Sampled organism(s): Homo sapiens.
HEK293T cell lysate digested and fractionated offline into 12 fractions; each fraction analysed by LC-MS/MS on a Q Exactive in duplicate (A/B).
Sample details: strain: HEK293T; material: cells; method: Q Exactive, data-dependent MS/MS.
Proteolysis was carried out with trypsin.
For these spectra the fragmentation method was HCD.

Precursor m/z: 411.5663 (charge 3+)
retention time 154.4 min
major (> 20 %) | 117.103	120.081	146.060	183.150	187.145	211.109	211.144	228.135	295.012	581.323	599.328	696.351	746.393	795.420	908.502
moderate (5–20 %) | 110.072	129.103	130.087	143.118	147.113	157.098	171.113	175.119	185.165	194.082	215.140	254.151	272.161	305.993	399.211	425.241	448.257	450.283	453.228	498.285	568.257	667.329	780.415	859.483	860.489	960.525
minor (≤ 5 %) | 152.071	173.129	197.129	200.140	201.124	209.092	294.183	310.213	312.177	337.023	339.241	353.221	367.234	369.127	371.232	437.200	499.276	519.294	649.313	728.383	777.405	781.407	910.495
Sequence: VQPLVDMFRK
Confidence: 99%
PTMs: none
Calculated monoisotopic mass: 1231.6747 Da
Precursor error: +1.9 ppm
Observed mass: 1231.677 Da
Order not fixed by the main ion series: V1-Q2, F8-R9
Assigned peaks: 147.113 -> y1+ | 450.283 -> y3+ | 581.323 -> y4+ | 696.351 -> y5+ | 795.420 -> y6+ | 908.502 -> y7+ | 228.135 -> b2+ | 129.103 -> y1-H2O+ | 130.087 -> y1-NH3+ | 777.405 -> y6-H2O+ | 211.109 -> b2-NH3+ | 200.140 -> a2+ | 310.213 -> internal-PLV | 425.241 -> internal-PLVD | 120.081 -> imm. F
Probably mixed in: VGITLFTVSHR, 3+, precursor 410.57. Ions: 157.098 -> b2+ | 175.119 -> y1+ | 312.177 -> y2+ | 371.232 -> b4+ | 399.211 -> y3+ | 599.328 -> y5+ | 746.393 -> y6+ | 859.483 -> y7+ | 960.525 -> y8+